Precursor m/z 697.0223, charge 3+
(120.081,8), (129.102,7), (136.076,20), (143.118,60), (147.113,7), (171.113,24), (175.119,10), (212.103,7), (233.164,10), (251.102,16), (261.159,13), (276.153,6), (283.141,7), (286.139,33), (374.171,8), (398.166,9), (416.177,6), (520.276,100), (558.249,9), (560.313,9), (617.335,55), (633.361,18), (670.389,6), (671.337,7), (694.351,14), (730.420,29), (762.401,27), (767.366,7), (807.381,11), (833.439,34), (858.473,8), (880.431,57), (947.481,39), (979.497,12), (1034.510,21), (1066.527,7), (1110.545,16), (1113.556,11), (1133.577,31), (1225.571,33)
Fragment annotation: 175.119 y1; 212.103 b3-H2O; 558.249 b6; 560.313 y5; 617.335 y6; 671.337 b7; 730.420 y7; 858.473 y8; 1113.556 y11-H2O
Peptide: ASAEQALSSLN(+0.98)GTQLGGQSIR (likely)
Measured neutral mass: 2088.045 Da

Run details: Taxon: Nicotiana benthamiana. Experimental condition: material: leaf nuclear fractions and isolated Cajal bodies; extract: fluorescence-activated sorted nuclei and particles, crosslink reversed; method: label-free, Orbitrap Exploris 480, top20 HCD; pooled peak list. Cleavage enzyme: trypsin. These are deconvoluted peaks, so an ion of higher charge, the precursor included, can appear at its 1+ m/z.